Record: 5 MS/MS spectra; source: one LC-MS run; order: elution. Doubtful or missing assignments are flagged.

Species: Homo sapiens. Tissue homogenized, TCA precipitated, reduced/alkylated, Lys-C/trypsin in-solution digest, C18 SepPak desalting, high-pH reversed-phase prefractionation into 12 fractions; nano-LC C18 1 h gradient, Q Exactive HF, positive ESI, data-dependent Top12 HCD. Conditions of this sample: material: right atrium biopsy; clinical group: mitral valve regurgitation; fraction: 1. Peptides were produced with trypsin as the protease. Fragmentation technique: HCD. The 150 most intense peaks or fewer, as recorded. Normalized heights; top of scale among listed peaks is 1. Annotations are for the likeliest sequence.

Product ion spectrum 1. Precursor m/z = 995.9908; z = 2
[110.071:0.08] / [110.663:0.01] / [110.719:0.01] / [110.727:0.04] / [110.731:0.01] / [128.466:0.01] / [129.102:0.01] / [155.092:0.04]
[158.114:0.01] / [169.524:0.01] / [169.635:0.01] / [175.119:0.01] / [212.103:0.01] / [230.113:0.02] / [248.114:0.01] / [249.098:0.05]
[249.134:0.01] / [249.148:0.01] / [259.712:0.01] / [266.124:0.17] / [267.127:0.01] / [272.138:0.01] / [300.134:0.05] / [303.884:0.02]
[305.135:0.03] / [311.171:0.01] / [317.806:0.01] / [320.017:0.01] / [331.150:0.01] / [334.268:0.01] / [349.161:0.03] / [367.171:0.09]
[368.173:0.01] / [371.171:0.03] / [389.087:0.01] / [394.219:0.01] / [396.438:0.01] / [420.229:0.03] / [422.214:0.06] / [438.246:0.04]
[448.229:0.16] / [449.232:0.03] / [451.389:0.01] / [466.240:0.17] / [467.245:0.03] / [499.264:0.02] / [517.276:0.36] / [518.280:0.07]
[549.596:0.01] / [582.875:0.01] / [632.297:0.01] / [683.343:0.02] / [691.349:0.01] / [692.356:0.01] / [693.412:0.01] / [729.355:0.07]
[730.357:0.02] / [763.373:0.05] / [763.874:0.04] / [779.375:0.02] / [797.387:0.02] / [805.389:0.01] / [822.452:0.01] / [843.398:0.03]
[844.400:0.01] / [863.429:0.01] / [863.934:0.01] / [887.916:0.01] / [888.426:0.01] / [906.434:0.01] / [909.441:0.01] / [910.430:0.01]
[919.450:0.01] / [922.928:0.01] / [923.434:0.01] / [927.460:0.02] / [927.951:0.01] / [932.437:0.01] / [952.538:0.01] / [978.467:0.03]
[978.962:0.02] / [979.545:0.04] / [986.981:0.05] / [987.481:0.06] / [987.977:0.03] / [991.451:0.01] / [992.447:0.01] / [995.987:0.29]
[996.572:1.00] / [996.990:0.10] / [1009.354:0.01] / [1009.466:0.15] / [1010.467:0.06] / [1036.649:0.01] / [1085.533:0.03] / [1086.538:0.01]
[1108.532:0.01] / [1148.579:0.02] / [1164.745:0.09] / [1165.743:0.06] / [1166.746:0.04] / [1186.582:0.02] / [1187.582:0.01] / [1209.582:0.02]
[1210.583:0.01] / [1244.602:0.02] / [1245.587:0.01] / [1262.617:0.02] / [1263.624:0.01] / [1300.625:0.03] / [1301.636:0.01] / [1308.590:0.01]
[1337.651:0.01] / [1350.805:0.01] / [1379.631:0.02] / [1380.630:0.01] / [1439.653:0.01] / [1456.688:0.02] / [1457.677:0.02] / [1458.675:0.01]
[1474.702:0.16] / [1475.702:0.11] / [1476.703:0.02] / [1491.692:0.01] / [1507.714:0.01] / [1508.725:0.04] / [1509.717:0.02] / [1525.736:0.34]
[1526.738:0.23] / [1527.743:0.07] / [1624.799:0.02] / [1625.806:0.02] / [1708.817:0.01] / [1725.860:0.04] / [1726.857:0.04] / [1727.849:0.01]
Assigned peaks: 517.276 y4, 632.297 y5 +D, 729.355 y6 +P, 843.398 y7 +N, 1085.533 y10 +GGK, 1186.582 y11 +T, 1300.625 y12 +N, 1525.736 y14 +PQ, 763.373 y14(2+), 1624.799 y15 +V, 1725.860 y16 +T, 863.429 y16(2+), 927.460 y17(2+) +Q, 266.124 b2 +HQ, 367.171 b3 +T, 466.240 b4 +V, 691.349 b6 +PQ, 805.389 b7 +N, 906.434 b8 +T, 1148.579 b11 +GGK, 1262.617 b12 +N, 1474.702 b14 +PD, 922.928 b17(2+) +PW[Oxidation]A, 129.102 y1-18, 499.264 y4-18, 1507.714 y14-18, 1708.817 y16-17, 248.114 b2-18, 249.098 b2-17, 349.161 b3-18, 448.229 b4-18, 888.426 b8-18, 1244.602 b12-18, 1245.587 b12-17, 1456.688 b14-18, 1457.677 b14-17, 438.246 a4, 986.981 parent-18(2+), 995.987 parent(2+), 212.103 internal NP, 230.113 internal QT, 272.138 internal PW[Oxidation]-28, 300.134 internal PW[Oxidation], 371.171 internal PW[Oxidation]A, 110.071 Imm-H, 267.127 b2 iso1, 368.173 b3 iso1, 449.232 b4-18 iso1, 467.245 b4 iso1, 518.280 y4 iso1, 692.356 b6 iso1, 730.357 y6 iso1, 763.874 y14(2+) iso1, 844.400 y7 iso1, 863.934 y16(2+) iso1, 923.434 b17(2+) iso1, 987.481 parent-18(2+) iso1, 987.977 parent-18(2+) iso2, 1086.538 y10 iso1, 1187.582 y11 iso1, 1263.624 b12 iso1, 1301.636 y12 iso1, 1458.675 b14-17 iso1, 1475.702 b14 iso1, 1476.703 b14 iso2, 1526.738 y14 iso1, 1527.743 y14 iso2, 1625.806 y15 iso1, 1726.857 y16 iso1, 1727.849 y16 iso2
Best hit: HQTVPQNTGGKNPDPW[Oxidation]AK
P(correct): 70%
Could also be: none found

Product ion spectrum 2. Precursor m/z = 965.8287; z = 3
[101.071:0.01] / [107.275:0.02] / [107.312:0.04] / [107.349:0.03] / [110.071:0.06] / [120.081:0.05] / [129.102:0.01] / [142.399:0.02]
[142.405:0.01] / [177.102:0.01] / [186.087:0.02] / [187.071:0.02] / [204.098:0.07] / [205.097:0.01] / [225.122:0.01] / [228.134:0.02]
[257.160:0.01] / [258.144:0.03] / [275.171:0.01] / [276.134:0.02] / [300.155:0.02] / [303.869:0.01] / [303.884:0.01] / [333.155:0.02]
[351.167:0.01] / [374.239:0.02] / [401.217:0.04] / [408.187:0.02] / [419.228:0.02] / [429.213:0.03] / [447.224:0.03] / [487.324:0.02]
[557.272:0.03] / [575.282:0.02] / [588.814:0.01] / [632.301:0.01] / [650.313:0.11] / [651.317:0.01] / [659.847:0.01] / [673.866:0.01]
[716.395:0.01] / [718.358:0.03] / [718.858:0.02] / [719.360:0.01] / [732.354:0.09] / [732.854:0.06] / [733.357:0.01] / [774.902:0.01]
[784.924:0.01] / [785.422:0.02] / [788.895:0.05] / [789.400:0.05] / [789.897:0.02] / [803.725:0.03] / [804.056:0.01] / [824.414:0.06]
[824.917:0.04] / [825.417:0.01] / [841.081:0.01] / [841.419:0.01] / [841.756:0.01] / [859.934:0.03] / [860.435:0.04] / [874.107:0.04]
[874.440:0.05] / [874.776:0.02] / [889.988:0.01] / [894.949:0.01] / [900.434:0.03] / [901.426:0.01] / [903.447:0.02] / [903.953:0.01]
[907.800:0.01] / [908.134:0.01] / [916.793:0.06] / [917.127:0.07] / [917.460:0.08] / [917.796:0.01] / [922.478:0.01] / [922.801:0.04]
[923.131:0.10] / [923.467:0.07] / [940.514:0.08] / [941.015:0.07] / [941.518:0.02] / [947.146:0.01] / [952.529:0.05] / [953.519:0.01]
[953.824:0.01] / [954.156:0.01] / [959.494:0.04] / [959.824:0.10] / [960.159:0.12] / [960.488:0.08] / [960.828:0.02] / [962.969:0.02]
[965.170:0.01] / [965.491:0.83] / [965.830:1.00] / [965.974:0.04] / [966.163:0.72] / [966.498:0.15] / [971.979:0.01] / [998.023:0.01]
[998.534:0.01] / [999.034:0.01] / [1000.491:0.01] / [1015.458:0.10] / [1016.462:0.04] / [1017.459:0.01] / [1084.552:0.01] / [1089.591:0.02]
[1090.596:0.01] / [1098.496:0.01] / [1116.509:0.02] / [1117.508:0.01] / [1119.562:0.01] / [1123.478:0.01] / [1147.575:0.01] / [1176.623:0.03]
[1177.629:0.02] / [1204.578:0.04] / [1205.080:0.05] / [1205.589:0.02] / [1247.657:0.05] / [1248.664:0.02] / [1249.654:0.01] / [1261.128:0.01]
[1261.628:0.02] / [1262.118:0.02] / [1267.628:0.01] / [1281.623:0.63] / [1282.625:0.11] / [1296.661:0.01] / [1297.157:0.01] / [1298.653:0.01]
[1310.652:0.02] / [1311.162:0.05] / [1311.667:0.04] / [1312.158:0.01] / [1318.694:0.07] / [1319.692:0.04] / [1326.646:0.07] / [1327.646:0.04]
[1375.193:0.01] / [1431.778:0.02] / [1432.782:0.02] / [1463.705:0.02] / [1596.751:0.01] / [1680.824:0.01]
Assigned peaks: 275.171 y2 +QK, 374.239 y3 +V, 487.324 y4 +I, 952.529 y8, 1089.591 y9 +H, 1176.623 y10 +S, 588.814 y10(2+), 1247.657 y11 +A, 1318.694 y12 +A, 659.847 y12(2+), 1431.778 y13 +L, 716.395 y13(2+), 784.924 y14(2+) +H, 889.988 y16(2+) +PL, 940.514 y17(2+) +T, 998.023 y18(2+) +D, 228.134 b2 +IN, 900.434 b8, 1015.458 b9 +D, 1116.509 b10 +T, 1326.646 b12 +PL, 1463.705 b13 +H, 732.354 b13(2+), 788.895 b14(2+) +L, 824.414 b15(2+) +A, 859.934 b16(2+) +A, 903.447 b17(2+) +S, 971.979 b18(2+) +H, 1000.491 b19(2+) +G, 1204.578 b22(2+) +HRD, 1261.128 b23(2+) +I, 1310.652 b24(2+) +V, 129.102 y1-18, 257.160 y2-18, 258.144 y2-17, 1098.496 b10-18, 962.969 b18-18(2+), 1298.653 a12, 959.494 parent-18(3+), 959.824 parent-17(3+), 965.491 parent(3+), 101.071 Imm-Q, 110.071 Imm-H, 732.854 b13(2+) iso1, 733.357 b13(2+) iso2, 785.422 y14(2+) iso1, 789.400 b14(2+) iso1, 789.897 b14(2+) iso2, 824.917 b15(2+) iso1, 825.417 b15(2+) iso2, 860.435 b16(2+) iso1, 903.953 b17(2+) iso1, 941.015 y17(2+) iso1, 941.518 y17(2+) iso2, 960.159 parent-17(3+) iso1, 960.488 parent-17(3+) iso2, 960.828 parent-17(3+) iso3, 965.830 parent(3+) iso1, 966.163 parent(3+) iso2, 966.498 parent(3+) iso3, 1016.462 b9 iso1, 1017.459 b9 iso2, 1090.596 y9 iso1, 1117.508 b10 iso1, 1177.629 y10 iso1, 1205.080 b22(2+) iso1, 1205.589 b22(2+) iso2, 1248.664 y11 iso1, 1261.628 b23(2+) iso1, 1311.162 b24(2+) iso1, 1311.667 b24(2+) iso2, 1312.158 b24(2+) iso3, 1319.692 y12 iso1, 1327.646 b12 iso1, 1432.782 y13 iso1
Best hit: INVMNRGDDTPLHLAASHGHRDIVQK isolated at M+1
P(correct): 99%
Could also be: none found
Mods: none
Bonds covered: 15 of 25
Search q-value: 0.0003

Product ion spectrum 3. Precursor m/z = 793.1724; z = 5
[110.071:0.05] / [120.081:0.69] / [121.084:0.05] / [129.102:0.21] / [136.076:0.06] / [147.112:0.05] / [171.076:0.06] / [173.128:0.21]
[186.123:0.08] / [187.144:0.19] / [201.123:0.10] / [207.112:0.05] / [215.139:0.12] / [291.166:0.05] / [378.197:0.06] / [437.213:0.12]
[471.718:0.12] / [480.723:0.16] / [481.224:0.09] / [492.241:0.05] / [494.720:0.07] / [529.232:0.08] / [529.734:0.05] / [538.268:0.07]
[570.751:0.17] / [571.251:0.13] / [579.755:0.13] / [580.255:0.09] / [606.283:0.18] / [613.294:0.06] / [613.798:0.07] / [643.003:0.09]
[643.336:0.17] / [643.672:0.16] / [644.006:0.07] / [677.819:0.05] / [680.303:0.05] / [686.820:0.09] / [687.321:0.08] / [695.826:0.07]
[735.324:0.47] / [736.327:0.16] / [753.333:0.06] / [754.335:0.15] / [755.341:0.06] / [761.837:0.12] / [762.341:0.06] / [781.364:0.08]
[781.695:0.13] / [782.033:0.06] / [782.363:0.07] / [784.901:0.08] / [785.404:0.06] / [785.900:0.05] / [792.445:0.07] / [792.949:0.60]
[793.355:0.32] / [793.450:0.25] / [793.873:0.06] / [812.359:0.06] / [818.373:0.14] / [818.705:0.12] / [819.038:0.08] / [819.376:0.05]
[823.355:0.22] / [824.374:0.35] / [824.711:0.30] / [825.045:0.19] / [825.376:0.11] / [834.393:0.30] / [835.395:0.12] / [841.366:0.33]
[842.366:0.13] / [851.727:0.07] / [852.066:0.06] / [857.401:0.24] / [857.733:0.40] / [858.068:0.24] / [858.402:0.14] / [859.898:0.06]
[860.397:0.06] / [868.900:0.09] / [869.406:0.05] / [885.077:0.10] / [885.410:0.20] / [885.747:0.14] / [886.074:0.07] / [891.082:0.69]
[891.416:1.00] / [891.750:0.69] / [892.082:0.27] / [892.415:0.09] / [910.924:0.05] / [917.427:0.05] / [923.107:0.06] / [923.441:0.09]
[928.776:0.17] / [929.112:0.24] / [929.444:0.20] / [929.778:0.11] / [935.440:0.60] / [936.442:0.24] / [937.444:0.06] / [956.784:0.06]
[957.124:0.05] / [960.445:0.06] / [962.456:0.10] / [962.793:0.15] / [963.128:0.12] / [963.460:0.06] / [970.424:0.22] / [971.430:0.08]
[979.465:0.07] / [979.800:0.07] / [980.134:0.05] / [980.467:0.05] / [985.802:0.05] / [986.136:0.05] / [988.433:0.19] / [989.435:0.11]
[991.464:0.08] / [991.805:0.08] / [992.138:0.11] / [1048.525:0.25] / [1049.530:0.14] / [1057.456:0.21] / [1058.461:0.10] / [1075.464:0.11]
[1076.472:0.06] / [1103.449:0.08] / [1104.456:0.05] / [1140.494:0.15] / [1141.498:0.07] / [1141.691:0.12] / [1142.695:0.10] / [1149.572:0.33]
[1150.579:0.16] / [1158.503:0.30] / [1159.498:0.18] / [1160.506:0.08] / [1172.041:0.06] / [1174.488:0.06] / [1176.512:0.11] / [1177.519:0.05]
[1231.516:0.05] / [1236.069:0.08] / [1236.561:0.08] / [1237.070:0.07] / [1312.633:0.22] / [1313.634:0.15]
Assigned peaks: 147.112 y1 +K, 291.166 y3 +GS, 378.197 y4 +S, 492.241 y5 +N, 606.283 y6 +N, 735.324 y7 +E, 834.393 y8 +V, 935.440 y9 +T, 1048.525 y10 +L, 1149.572 y11 +T, 1312.633 y12 +Y, 784.901 y15(2+) +AGK, 781.364 y21(3+), 1236.069 y22(2+) +E, 824.374 y22(3+), 857.401 y23(3+) +V, 891.082 y24(3+) +T, 928.776 y25(3+) +L, 962.456 y26(3+) +T, 991.464 y27(3+) +S, 437.213 b4, 754.335 b7 +TTD, 841.366 b8 +S, 988.433 b9 +F, 494.720 b9(2+), 1075.464 b10 +S, 1176.512 b11 +T, 695.826 b13(2+) +LT, 129.102 y1-18, 917.427 y9-18, 823.355 b8-18, 970.424 b9-18, 1057.456 b10-18, 529.232 b10-18(2+), 1158.503 b11-18, 579.755 b11-18(2+), 686.820 b13-18(2+), 960.445 a9, 173.128 internal TV-28, 186.123 internal GK, 187.144 internal TL-28, 201.123 internal TV, 215.139 internal TL, 110.071 Imm-H, 120.081 Imm-F, 136.076 Imm-Y, 121.084 Imm-F iso1, 529.734 b10-18(2+) iso1, 580.255 b11-18(2+) iso1, 687.321 b13-18(2+) iso1, 736.327 y7 iso1, 755.341 b7 iso1, 781.695 y21(3+) iso1, 782.033 y21(3+) iso2, 782.363 y21(3+) iso3, 785.404 y15(2+) iso1, 785.900 y15(2+) iso2, 824.711 y22(3+) iso1, 825.045 y22(3+) iso2, 825.376 y22(3+) iso3, 835.395 y8 iso1, 842.366 b8 iso1, 857.733 y23(3+) iso1, 858.068 y23(3+) iso2, 858.402 y23(3+) iso3, 891.416 y24(3+) iso1, 891.750 y24(3+) iso2, 892.082 y24(3+) iso3, 929.112 y25(3+) iso1, 929.444 y25(3+) iso2, 929.778 y25(3+) iso3, 936.442 y9 iso1, 937.444 y9 iso2, 962.793 y26(3+) iso1, 963.128 y26(3+) iso2, 963.460 y26(3+) iso3, 971.430 b9-18 iso1, 989.435 b9 iso1, 991.805 y27(3+) iso1, 992.138 y27(3+) iso2, 1049.530 y10 iso1, 1058.461 b10-18 iso1, 1076.472 b10 iso1, 1150.579 y11 iso1, 1159.498 b11-18 iso1, 1160.506 b11-18 iso2, 1177.519 b11 iso1, 1236.561 y22(2+) iso1, 1237.070 y22(2+) iso2, 1313.634 y12 iso1
Best hit: ADIHTTDSFSTLTVENC[Carbamidomethyl]NRNDAGKYTLTVENNSGSK isolated at M+2
P(correct): 90%
Could also be: none found
Mods: carbamidomethylation on C17
Bonds covered: 22 of 35
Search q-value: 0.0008

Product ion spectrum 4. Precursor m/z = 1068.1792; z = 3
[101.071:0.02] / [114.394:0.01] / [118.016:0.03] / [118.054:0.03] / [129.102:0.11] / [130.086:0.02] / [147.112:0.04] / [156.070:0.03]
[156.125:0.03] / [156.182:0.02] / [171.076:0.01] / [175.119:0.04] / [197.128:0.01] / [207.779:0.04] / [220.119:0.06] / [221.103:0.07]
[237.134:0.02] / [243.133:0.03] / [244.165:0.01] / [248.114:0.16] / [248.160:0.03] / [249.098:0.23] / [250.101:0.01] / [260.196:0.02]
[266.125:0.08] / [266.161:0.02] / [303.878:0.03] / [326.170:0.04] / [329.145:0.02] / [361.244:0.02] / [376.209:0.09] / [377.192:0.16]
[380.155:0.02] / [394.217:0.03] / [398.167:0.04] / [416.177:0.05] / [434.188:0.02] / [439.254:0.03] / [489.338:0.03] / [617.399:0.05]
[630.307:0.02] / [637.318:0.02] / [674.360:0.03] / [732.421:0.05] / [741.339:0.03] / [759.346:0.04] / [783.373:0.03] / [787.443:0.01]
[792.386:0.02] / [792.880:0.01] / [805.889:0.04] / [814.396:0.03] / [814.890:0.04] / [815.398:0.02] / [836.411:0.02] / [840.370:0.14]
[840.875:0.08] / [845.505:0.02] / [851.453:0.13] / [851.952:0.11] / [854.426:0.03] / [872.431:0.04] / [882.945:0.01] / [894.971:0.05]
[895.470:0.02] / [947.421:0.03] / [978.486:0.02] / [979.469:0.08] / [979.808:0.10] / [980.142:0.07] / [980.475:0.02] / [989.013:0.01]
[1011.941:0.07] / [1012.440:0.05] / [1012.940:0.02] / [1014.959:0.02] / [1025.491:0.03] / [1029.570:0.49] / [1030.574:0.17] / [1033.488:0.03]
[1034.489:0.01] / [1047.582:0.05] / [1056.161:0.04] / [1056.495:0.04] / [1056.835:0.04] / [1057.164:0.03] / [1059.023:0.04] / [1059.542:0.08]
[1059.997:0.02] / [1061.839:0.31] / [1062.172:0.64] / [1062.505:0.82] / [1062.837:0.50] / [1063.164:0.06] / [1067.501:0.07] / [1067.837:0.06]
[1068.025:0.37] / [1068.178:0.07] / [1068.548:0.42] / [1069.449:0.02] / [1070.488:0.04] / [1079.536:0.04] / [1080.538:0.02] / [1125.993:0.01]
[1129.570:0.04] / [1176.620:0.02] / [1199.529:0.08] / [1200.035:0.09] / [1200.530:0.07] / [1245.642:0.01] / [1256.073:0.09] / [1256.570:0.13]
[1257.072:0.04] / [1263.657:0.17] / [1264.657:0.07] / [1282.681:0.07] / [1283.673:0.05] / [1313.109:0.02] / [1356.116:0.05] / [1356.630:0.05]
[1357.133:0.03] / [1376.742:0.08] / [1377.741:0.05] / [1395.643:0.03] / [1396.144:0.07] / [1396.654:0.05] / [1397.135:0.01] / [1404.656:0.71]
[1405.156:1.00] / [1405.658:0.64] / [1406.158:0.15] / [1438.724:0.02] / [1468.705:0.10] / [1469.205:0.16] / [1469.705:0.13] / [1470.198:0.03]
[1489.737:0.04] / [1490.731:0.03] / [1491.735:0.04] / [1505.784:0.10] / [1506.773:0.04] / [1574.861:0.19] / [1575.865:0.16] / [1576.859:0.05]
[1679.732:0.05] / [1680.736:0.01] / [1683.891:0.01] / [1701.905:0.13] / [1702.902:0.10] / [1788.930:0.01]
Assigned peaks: 175.119 y1 +R, 1679.732 y15, 840.370 y15(2+), 947.421 y17(2+) +VD, 1011.941 y18(2+) +E, 1125.993 y20(2+) +ID, 1199.529 y21(2+) +F, 1256.073 y22(2+) +I, 1404.656 y25(2+) +PSI, 1468.705 y26(2+) +K, 979.469 y26(3+), 266.125 b2 +QH, 394.217 b3 +K, 1395.643 y25-18(2+), 1396.144 y25-17(2+), 248.114 b2-18, 249.098 b2-17, 376.209 b3-18, 377.192 b3-17, 237.134 b4-18(2+), 674.360 b6-17, 787.443 b7-17, 101.071 a1, 1061.839 parent-18(3+), 1067.837 parent(3+), 266.161 internal HK, 250.101 b2-17 iso1, 840.875 y15(2+) iso1, 979.808 y26(3+) iso1, 980.142 y26(3+) iso2, 980.475 y26(3+) iso3, 1012.440 y18(2+) iso1, 1012.940 y18(2+) iso2, 1062.172 parent-18(3+) iso1, 1062.505 parent-18(3+) iso2, 1062.837 parent-18(3+) iso3, 1068.178 parent(3+) iso1, 1200.035 y21(2+) iso1, 1200.530 y21(2+) iso2, 1256.570 y22(2+) iso1, 1257.072 y22(2+) iso2, 1396.654 y25-17(2+) iso1, 1405.156 y25(2+) iso1, 1405.658 y25(2+) iso2, 1406.158 y25(2+) iso3, 1469.205 y26(2+) iso1, 1469.705 y26(2+) iso2, 1470.198 y26(2+) iso3, 1680.736 y15 iso1
Best hit: QHKPSIIFIDEVDSLC[Carbamidomethyl]GSRNENESEAAR isolated at M+1
P(correct): 90%
Could also be: none found
Mods: carbamidomethylation on C16
Bonds covered: 9 of 27
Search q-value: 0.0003

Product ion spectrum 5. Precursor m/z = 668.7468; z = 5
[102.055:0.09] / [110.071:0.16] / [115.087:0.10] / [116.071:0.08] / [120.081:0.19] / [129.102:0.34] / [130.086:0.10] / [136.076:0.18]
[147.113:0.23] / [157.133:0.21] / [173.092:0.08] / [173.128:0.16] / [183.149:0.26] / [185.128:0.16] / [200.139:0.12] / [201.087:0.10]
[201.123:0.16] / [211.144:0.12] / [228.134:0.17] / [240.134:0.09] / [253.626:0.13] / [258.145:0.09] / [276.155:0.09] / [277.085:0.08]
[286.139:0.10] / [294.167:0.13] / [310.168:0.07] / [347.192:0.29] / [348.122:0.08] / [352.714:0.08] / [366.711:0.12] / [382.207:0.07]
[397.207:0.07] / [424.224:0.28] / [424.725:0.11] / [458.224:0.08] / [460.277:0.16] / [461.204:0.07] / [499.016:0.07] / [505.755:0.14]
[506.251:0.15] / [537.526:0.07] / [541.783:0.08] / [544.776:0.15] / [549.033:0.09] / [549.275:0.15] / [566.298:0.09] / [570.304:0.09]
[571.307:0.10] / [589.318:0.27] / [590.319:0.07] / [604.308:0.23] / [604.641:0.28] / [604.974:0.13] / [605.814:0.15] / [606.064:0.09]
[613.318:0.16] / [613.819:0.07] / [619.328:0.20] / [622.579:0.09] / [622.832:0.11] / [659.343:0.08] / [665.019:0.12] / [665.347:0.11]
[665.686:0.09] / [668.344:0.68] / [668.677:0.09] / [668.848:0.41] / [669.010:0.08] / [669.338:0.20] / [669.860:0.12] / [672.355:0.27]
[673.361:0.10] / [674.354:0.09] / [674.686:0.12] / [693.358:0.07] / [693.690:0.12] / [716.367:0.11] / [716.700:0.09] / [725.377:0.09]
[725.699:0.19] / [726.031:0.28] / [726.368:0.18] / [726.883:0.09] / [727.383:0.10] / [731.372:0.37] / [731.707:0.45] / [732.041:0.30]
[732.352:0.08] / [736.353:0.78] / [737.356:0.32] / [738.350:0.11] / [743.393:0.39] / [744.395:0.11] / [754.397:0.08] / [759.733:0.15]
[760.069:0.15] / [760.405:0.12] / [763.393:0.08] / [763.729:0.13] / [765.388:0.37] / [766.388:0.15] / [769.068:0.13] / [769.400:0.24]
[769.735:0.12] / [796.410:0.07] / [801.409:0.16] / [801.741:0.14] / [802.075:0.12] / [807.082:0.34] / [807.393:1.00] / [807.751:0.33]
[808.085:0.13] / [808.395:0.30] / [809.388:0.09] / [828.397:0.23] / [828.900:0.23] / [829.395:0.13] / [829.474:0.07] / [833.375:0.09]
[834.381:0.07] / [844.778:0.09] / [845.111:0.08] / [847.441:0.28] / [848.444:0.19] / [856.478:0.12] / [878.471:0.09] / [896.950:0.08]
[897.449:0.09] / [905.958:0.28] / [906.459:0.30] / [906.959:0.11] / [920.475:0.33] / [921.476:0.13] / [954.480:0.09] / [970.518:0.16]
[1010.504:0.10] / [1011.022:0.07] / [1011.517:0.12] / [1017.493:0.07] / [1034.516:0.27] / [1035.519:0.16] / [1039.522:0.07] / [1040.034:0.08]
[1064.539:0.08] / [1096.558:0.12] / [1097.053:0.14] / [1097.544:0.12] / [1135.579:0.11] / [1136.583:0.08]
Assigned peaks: 147.113 y1 +K, 276.155 y2 +E, 347.192 y3 +A, 460.277 y4 +I, 589.318 y5 +E, 736.353 y6 +M[Oxidation], 807.393 y7 +A, 920.475 y8 +L, 1034.516 y9 +N, 294.167 b2 +HR, 506.251 b4 +PD, 253.626 b4(2+), 619.328 b5 +L, 310.168 b5(2+), 366.711 b6(2+) +I, 847.441 b7 +D, 424.224 b7(2+), 1010.504 b8 +Y, 505.755 b8(2+), 549.275 b9(2+) +S, 613.318 b10(2+) +K, 726.883 b12(2+) +LN, 905.958 b15(2+) +KDD, 604.308 b15(3+), 954.480 b16(2+) +P, 1011.022 b17(2+) +I, 674.354 b17(3+), 693.358 b18(3+) +G, 1096.558 b19(2+) +N, 731.372 b19(3+), 769.068 b20(3+) +I, 807.082 b21(3+) +N, 844.778 b22(3+) +L, 129.102 y1-18, 130.086 y1-17, 258.145 y2-18, 571.307 y5-18, 672.355 y6-64, 743.393 y7-64, 856.478 y8-64, 970.518 y9-64, 1017.493 y9-17, 896.950 b15-18(2+), 157.133 internal LA-28, 173.092 internal AE-28, 183.149 internal PI-28, 185.128 internal LA, 200.139 internal LN-28, 201.087 internal AE, 211.144 internal PI, 228.134 internal LN, 277.085 internal M[Oxidation]E, 348.122 internal AM[Oxidation]E, 382.207 internal PIGN, 461.204 internal LAM[Oxidation]E, 102.055 Imm-E, 110.071 Imm-H, 136.076 Imm-Y, 424.725 b7(2+) iso1, 590.319 y5 iso1, 604.641 b15(3+) iso1, 604.974 b15(3+) iso2, 613.819 b10(2+) iso1, 673.361 y6-64 iso1, 674.686 b17(3+) iso1, 693.690 b18(3+) iso1, 727.383 b12(2+) iso1, 731.707 b19(3+) iso1, 732.041 b19(3+) iso2, 737.356 y6 iso1, 744.395 y7-64 iso1, 769.400 b20(3+) iso1, 769.735 b20(3+) iso2, 808.395 y7 iso1, 845.111 b22(3+) iso1, 848.444 b7 iso1, 897.449 b15-18(2+) iso1, 906.459 b15(2+) iso1, 906.959 b15(2+) iso2, 921.476 y8 iso1, 1011.517 b17(2+) iso1, 1035.519 y9 iso1, 1097.053 b19(2+) iso1
Best hit: HRPDLIDYSKLNKDDPIGNINLAM[Oxidation]EIAEK isolated at M+1
P(correct): 99%
Could also be: none found
Mods: oxidation on M24
Bonds covered: 23 of 28
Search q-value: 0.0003